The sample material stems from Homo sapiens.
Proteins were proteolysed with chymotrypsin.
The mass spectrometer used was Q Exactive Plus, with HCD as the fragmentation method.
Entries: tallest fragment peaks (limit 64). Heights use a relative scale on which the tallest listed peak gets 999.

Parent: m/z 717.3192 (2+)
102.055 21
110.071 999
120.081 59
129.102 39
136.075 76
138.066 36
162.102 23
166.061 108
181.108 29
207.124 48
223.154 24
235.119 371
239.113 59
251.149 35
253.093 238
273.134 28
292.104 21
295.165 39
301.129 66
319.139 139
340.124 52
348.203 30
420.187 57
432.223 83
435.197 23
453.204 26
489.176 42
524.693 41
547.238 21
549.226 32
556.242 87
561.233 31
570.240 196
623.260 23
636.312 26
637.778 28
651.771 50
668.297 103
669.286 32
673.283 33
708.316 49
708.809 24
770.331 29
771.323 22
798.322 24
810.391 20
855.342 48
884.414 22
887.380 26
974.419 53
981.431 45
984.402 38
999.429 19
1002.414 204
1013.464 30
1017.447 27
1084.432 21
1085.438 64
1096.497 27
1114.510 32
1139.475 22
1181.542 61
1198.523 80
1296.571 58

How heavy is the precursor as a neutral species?
Neutral mass = 2 × (m/z − 1.00728) = 1432.624 Da.

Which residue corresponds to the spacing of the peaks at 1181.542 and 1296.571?
A difference of 115.029 is observed; it matches aspartate (D), residue mass 115.027.

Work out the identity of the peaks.
110.07,H immonium
253.09,b2
1002.41,b9
570.24,b10 2+
432.22,y3
136.08,Y immonium
301.13,HY internal
1181.54,y10
120.08,F immonium
1296.57,y11
974.42,a9
340.12,b3
651.77,b11 2+
708.32,p-H2O 2+
855.34,b8
981.43,y8
295.17,y2
984.40,b9-H2O
669.29,b6
561.23,b10-H2O 2+
770.33,a7
273.13,HY-CO internal
453.20,b4
636.31,y5
708.81,p-NH3 2+
798.32,b7
435.20,b4-H2O
1139.48,b10
102.06,E immonium

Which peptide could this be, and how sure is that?
HDSISEEGFHYL (0.99)

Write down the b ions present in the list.
b2, b3, b4, b6, b7, b8, b9, b10 and b11.

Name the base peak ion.
m/z 110.071 = H immonium; the immonium ion of histidine.

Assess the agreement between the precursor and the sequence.
The theoretical value, m/z 717.3202, yields a relative error of -1.4 ppm.